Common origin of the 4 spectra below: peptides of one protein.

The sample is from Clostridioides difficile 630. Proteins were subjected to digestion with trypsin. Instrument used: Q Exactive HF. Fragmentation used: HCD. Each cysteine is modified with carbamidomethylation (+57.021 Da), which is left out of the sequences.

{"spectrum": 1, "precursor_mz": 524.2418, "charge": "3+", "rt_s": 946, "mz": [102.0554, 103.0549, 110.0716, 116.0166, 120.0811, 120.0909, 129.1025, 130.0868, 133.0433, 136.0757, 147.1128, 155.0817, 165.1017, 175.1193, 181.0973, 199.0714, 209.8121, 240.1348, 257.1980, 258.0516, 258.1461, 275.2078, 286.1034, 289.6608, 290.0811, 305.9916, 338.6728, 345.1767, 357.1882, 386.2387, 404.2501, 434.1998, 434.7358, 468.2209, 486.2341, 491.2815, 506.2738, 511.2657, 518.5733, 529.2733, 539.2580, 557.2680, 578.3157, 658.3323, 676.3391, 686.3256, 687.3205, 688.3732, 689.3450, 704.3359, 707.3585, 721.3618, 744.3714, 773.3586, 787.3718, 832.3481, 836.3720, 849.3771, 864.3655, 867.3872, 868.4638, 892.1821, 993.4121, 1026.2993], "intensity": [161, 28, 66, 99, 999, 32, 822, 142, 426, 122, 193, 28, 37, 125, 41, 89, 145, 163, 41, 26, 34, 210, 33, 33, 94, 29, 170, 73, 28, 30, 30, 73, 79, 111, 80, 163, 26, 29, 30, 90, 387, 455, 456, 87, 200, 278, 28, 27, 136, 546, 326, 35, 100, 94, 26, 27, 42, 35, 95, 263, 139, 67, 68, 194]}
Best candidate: EAREAFCESSEKK (0.99)
Assignments:
120.0811,imm(F)
129.1025,y1-18
704.3359,b6
578.3157,y5
557.2680,b5
133.0433,imm(C(cam))
539.2580,b5-18
707.3585,y6
686.3256,b6-18
867.3872,y7
275.2078,y2
676.3391,a6
147.1128,y1
491.2815,y4
240.1348,EK-18 internal
102.0554,a1
130.0868,y1-17
689.3450,y6-18
468.2209,b4-18
864.3655,b7
290.0811,CE internal
529.2733,a5
486.2341,b4
434.1998,y7^2
345.1767,y6-18^2
993.4121,b8
836.3720,a7
257.1980,y2-18
849.3771,y7-18
258.1461,EK internal
289.6608,y5^2
518.5733,precursor-17^3
386.2387,y3-18
404.2501,y3
357.1882,b3

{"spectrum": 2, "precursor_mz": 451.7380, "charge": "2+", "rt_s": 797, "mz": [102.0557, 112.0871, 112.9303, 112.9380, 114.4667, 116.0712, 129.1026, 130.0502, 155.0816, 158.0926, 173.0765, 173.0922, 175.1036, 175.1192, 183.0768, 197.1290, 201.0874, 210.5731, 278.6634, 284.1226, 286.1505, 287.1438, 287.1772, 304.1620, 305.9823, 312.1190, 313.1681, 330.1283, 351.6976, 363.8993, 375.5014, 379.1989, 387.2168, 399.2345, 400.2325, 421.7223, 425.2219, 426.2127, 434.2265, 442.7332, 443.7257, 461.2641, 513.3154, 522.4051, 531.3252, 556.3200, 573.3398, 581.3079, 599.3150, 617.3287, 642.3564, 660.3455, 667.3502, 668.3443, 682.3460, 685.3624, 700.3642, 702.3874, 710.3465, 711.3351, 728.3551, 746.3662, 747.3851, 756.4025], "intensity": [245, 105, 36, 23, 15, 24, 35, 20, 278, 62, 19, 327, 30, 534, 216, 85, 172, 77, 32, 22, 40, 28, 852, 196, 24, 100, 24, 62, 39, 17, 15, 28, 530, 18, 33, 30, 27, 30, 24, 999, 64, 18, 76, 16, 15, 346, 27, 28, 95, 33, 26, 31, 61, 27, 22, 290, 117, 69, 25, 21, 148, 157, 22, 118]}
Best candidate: EAEIRER (0.95)
Assignments:
442.7332,precursor-18^2
287.1772,y4^2
175.1192,y1
387.2168,y6^2
556.3200,y4-17
173.0922,a2
685.3624,y5-17
102.0557,a1
183.0768,b2-18
304.1620,y2
201.0874,b2
728.3551,b6
756.4025,y6-17
700.3642,a6
112.0871,imm(R-17)
312.1190,b3-18
599.3150,b5
702.3874,y5
158.0926,y1-17
330.1283,b3
286.1505,y2-18
351.6976,y5^2
278.6634,y4-17^2
581.3079,b5-18
573.3398,y4
710.3465,b6-18
711.3351,b6-17
399.2345,EIR internal

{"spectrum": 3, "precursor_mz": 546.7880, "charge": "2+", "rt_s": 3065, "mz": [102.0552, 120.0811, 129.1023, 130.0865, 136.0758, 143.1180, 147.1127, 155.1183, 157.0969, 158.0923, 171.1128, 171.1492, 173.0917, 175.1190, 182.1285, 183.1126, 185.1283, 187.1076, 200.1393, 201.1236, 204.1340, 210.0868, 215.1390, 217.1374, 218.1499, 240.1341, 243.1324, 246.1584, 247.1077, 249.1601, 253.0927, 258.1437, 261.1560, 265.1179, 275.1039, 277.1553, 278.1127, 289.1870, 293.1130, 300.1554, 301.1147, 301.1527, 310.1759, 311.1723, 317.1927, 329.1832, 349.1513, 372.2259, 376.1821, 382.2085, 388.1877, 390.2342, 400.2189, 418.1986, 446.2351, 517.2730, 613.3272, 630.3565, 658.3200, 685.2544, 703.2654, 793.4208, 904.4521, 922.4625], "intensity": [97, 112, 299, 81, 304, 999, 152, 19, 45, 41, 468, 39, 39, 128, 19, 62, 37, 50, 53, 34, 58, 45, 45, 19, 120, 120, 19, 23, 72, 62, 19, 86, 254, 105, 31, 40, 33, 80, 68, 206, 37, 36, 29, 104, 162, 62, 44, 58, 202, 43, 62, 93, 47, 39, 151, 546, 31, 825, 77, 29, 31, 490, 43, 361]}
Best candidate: GIEYLAEAAR (0.99)
Assignments:
143.1180,a2
630.3565,y6
517.2730,y5
793.4208,y7
171.1128,b2
922.4625,y8
136.0758,imm(Y)
300.1554,b3
317.1927,y3
446.2351,y4
175.1190,y1
265.1179,EY-28 internal
102.0552,imm(E)
293.1130,EY internal
249.1601,YL-28 internal
215.1390,IE-28 internal
904.4521,y8-18
158.0923,y1-17
277.1553,YL internal
185.1283,LA internal
275.1039,EY-18 internal
613.3272,y6-17
246.1584,y2
243.1324,IE internal

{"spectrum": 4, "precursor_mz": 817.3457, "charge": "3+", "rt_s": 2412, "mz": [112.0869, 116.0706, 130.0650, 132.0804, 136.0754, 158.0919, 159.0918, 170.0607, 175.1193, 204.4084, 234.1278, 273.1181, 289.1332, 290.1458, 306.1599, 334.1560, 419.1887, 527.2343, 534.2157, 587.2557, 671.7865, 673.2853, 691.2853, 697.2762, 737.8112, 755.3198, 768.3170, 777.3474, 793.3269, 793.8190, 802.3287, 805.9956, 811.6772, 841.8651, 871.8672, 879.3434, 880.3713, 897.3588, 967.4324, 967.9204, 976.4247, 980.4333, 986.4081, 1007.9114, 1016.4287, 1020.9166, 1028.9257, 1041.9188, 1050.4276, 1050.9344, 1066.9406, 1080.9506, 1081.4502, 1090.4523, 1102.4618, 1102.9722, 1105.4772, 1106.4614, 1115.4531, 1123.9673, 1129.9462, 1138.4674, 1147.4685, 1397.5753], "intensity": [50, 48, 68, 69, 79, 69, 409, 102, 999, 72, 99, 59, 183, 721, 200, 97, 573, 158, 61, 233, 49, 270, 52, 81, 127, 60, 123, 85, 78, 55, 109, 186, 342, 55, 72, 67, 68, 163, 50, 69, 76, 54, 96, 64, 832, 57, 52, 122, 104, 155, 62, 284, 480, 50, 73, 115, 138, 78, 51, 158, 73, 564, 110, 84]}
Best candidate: WFQNDREEYEREAYDEDR (0.99)
Assignments:
175.1193,y1
1016.4287,b15^2
290.1458,y2
419.1887,y3
1138.4674,b17^2
1081.4502,b16^2 M+1
159.0918,imm(W)
811.6772,precursor-17^3
1080.9506,b16^2
673.2853,y10^2
306.1599,a2
897.3588,y7
527.2343,y8^2
1123.9673,y17-17^2
1050.9344,y16-17^2 M+1
1105.4772,b8
737.8112,y11^2
768.3170,y6
802.3287,y12^2
1050.4276,y16-17^2
334.1560,b2
986.4081,y15-17^2
777.3474,b11^2
1397.5753,b10
697.2762,y5
136.0754,imm(Y)
793.3269,y12-18^2
976.4247,b7
1129.9462,b17-17^2
871.8672,y13-17^2
158.0919,y1-17
880.3713,y13^2
879.3434,y7-18
1007.9114,b15-17^2
534.2157,y4
755.3198,y17^3
273.1181,y2-17
841.8651,b12^2
793.8190,y12-17^2
691.2853,b5
112.0869,imm(R-17)

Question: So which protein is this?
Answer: Uncharacterized protein (CD630_15810, Q186D6).

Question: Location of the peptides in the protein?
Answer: WFQNDREEYEREAYDEDR (21-38), EAEIRER (64-70), EAREAFCESSEKK (71-83), GIEYLAEAAR (114-123).

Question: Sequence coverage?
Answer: Coverage by residue: 48 of 160 (30%).